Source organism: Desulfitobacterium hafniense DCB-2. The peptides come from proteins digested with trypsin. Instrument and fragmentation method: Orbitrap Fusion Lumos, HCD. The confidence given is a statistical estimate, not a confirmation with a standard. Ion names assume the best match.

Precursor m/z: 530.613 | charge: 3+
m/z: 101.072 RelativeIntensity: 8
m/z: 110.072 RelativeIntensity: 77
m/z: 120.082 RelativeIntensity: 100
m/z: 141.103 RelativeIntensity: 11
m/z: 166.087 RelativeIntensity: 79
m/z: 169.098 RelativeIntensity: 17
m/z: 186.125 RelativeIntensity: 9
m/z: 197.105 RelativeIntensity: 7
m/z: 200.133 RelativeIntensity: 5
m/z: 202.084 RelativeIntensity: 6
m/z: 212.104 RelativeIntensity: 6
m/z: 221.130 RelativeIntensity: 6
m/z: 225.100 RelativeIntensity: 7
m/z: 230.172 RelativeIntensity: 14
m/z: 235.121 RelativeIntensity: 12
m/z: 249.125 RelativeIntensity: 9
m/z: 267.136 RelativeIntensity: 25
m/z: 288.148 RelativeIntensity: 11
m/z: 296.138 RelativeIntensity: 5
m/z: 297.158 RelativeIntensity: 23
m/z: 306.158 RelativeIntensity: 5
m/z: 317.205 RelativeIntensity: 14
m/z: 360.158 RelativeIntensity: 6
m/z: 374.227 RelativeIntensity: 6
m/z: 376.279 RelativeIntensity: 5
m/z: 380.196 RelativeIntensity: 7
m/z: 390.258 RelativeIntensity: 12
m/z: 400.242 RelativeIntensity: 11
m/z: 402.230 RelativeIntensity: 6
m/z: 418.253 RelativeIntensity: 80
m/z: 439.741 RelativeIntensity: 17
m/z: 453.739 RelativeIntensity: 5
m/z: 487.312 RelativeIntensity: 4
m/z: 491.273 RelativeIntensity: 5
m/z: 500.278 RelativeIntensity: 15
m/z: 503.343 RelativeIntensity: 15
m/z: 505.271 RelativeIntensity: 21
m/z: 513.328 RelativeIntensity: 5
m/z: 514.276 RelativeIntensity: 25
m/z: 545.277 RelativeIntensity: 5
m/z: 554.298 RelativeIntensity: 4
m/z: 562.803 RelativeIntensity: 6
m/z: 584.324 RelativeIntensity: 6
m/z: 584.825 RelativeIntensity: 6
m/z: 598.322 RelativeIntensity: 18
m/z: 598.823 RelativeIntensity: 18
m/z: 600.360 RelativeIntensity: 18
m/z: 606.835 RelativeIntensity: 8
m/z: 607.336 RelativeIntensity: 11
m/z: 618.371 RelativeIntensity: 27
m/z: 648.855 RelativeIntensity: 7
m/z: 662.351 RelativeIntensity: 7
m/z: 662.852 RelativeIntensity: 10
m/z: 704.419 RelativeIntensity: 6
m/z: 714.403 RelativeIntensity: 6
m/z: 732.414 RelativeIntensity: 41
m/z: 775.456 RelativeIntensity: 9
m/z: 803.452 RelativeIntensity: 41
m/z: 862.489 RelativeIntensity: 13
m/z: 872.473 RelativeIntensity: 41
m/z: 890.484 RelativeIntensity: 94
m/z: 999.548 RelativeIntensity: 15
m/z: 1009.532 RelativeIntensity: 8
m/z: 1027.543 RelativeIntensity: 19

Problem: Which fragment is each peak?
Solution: 166.087 y1 | 267.136 y2 | 317.205 b1 | 418.253 b2 | 618.371 b4 | 732.414 b5 | 803.452 b6 | 890.484 b7 | 1027.543 b8 | 514.276 b8++ | 562.803 b9++ | 598.322 b10++ | 662.351 b11++ | 249.125 y2-H2O | 545.277 y5-H2O | 400.242 b2-H2O | 513.328 b3-H2O | 600.360 b4-H2O | 714.403 b5-H2O | 872.473 b7-H2O | 1009.532 b8-H2O | 505.271 b8-H2O++ | 390.258 a2 | 503.343 a3 | 704.419 a5 | 775.456 a6 | 862.489 a7 | 999.548 a8 | 141.103 int. PA-CO | 169.098 int. PA | 197.105 int. SH-CO | 202.084 int. SN | 225.100 int. SH | 235.121 int. HP | 296.138 int. ASH | 297.158 int. PAQ | 306.158 int. HPA | 101.072 imm Q | 110.072 imm H | 120.082 imm F | 230.172 whole tag | 598.823 b10++ isotope | 662.852 b11++ isotope

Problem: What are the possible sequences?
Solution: [+229.1629]-STISNASHPAQTF
Estimated confidence: 99%

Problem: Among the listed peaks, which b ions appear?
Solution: b1, b2, b4, b5, b6, b7, b8, b9, b10 and b11.